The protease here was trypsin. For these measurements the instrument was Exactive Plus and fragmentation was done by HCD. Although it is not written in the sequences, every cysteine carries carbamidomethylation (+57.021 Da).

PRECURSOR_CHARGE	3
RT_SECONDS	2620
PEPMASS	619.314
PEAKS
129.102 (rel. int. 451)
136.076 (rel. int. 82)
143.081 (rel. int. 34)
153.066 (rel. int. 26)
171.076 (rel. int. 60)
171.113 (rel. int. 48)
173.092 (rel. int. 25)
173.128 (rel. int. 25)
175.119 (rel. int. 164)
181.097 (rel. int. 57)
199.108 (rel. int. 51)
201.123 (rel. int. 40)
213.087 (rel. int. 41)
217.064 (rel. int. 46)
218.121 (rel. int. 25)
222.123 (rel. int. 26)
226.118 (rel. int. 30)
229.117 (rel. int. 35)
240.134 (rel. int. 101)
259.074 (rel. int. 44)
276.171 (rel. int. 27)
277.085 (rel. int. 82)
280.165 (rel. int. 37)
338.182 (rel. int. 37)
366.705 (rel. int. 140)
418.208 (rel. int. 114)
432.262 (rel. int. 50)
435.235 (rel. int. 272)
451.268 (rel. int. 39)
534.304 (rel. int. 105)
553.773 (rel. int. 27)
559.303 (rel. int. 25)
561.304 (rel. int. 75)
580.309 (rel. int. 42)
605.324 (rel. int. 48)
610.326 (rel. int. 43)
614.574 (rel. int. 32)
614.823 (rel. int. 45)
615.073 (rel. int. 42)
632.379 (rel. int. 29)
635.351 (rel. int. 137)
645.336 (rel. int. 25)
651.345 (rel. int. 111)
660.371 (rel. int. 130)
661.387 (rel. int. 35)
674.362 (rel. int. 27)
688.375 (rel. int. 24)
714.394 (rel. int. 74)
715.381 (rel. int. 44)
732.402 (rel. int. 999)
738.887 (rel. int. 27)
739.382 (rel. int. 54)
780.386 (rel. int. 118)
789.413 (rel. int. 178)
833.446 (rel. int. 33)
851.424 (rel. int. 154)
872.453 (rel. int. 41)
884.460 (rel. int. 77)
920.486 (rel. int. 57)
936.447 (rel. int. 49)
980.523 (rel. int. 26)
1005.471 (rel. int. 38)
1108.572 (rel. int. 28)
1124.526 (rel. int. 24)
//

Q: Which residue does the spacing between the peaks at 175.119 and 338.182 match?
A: The match is tyrosine (Y): gap 163.063, residue mass 163.063.

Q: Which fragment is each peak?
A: imm Y (136.076); int. TP-CO (171.113); int. TV-CO (173.128); y1 (175.119); int. TP-H2O (181.097); int. TP (199.108); int. TV (201.123); y3 2+ (218.121); int. VE (229.117); int. EM(+15.99)-H2O (259.074); b2 (276.171); int. EM(+15.99) (277.085); y2 (338.182); y6 2+ (366.705); y3-NH3 (418.208); b4 (432.262); y3 (435.235); y4 (534.304); b5 (561.304); a6 (632.379); y5 (635.351); b6 (660.371); y6-H2O (714.394); y6-NH3 (715.381); y6 (732.402); b7 (789.413); y7 (833.446); b8-CH4SO (872.453); y8 (920.486); b8 (936.447); b9-H2O (1005.471); b10 (1124.526)

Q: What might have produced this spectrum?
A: KFGVEVEM(+15.99)STPTVPYR, firm, 99%

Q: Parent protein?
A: Elongation factor G (Moth_1142, Q2RJD3), residues 452 to 467 (other genes whose proteins hold it: 1).

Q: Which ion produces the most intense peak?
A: m/z 732.402: y6, the last 6 residues (PTVPYR), charge 1+.